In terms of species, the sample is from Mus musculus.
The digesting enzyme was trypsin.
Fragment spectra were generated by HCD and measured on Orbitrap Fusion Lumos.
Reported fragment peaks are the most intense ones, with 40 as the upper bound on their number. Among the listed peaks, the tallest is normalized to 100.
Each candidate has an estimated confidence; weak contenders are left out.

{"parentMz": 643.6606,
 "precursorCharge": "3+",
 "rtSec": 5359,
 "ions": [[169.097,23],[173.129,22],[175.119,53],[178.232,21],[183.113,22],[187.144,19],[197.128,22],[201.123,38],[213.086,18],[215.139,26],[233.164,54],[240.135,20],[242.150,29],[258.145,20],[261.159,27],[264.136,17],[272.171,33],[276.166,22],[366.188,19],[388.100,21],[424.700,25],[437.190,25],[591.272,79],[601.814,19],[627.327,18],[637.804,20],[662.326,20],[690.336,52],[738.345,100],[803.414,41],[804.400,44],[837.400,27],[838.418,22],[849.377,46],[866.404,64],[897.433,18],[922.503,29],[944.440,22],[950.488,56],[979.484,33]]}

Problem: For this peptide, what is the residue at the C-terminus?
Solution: Arginine, written R.

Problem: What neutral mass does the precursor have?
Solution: That works out to 1927.960 Da: (m/z − 1.00728) × 3.

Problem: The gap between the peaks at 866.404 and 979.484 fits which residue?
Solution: The gap equals 113.080 and corresponds to leucine or isoleucine (L/I), which has a residue mass of 113.084.

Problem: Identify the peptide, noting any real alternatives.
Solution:
1. LRS(ph)PGVLFLQFGEETR | confident, 99%

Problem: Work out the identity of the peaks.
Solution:
  738.345 y6
  591.272 b5
  866.404 y7
  950.488 b8
  233.164 LF-CO internal
  175.119 y1
  690.336 b6
  849.377 y7-NH3
  803.414 b7
  979.484 y8
  242.150 LQ internal
  261.159 LF internal
  437.190 b3
  424.700 y7-H2O++
  276.166 y2